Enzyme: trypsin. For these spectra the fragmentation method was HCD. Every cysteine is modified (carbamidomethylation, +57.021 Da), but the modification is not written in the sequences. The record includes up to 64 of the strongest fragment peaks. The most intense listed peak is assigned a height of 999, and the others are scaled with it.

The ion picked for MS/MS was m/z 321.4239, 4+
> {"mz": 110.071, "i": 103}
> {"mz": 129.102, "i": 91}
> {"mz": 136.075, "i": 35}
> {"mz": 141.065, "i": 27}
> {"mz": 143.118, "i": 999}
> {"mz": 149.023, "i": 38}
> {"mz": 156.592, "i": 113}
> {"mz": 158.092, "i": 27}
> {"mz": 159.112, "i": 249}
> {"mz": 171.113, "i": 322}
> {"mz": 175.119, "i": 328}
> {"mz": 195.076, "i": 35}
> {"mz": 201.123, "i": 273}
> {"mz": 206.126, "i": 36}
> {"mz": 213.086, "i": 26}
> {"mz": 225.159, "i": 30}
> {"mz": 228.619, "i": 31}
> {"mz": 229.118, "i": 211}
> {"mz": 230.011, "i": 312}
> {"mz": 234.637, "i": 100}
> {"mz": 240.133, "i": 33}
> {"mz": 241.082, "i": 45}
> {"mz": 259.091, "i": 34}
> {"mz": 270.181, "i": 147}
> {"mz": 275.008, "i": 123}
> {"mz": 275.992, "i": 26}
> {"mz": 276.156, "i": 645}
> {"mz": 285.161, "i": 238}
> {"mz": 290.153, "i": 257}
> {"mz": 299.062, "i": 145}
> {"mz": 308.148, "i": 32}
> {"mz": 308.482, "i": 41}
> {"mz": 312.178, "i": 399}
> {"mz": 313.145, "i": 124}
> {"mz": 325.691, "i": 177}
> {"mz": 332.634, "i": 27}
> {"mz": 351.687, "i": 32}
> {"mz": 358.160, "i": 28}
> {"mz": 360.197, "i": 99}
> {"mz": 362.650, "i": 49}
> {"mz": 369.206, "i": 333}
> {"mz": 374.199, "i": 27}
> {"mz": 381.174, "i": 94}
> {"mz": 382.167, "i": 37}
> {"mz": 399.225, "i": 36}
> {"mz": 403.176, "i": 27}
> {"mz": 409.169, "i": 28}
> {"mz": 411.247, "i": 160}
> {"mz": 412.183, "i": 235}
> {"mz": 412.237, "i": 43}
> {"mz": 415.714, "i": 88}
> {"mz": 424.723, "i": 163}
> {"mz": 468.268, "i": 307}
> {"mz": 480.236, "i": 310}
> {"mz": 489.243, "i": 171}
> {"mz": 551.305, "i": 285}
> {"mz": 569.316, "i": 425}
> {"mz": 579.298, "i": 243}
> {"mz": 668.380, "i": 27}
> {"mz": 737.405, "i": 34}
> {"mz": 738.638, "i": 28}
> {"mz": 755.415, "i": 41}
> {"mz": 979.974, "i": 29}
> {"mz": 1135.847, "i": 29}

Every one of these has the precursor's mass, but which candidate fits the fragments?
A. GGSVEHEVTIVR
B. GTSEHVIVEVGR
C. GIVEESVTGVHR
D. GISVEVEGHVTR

Choice C (GIVEESVTGVHR). In terms of matched b and y ions, the counts are 1 for A, 1 for B, 14 for C and 5 for D.

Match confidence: 99%
Annotated peaks: a2 (143.118), y5-H2O 2+ (276.156), y5 (569.316), y2 (312.178), y7-H2O 2+ (369.206), y1 (175.119), b2 (171.113), y4 (468.268), y5-H2O (551.305), int. VT (201.123), y5 2+ (285.161), int. VE (229.118), y6-H2O 2+ (325.691), y3 (411.247), b3 (270.181), y2 2+ (156.592), H immonium (110.071), y4 2+ (234.637), int. EE-H2O (241.082), y7 (755.415), b4 (399.225), y3 2+ (206.126), y7-H2O (737.405), int. EE (259.091), int. VEE (358.160), y1-NH3 (158.092), y6 (668.380)